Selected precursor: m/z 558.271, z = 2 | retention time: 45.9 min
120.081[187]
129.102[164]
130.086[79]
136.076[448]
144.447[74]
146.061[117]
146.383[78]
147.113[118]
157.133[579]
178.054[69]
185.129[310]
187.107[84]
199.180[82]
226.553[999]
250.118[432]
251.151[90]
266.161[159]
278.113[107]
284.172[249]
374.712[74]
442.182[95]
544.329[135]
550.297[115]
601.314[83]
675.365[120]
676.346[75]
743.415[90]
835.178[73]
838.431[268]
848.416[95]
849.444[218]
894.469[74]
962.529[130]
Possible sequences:
#1 NYYMFIHK - high, 99%
Modifications: none | Chemical formula: C54H74N12O12S | Calculated monoisotopic mass: 1114.5270 Da | Explained intensity: 42% | Bonds covered: 5 of 7 | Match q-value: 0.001 | Organism: Fervidobacterium gondwanense | Observed mass: 1114.527 Da | Order taken from the database: N1-Y2, F5-I6
What each peak is: 136.08 immonium Y; 250.12 a_2; 838.43 y_6; 284.17 y_2; 120.08 immonium F; 129.10 y_1-H2O; 266.16 y_2-H2O; 544.33 y_4; 675.37 y_5; 147.11 y_1; 278.11 b_2; 442.18 internal YMF; 130.09 y_1-NH3

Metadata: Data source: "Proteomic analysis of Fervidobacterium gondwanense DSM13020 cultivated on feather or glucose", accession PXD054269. The sample was prepared from Fervidobacterium gondwanense DSM 13020. The proteins had been digested by trypsin. For these measurements the instrument was Orbitrap Exploris 480.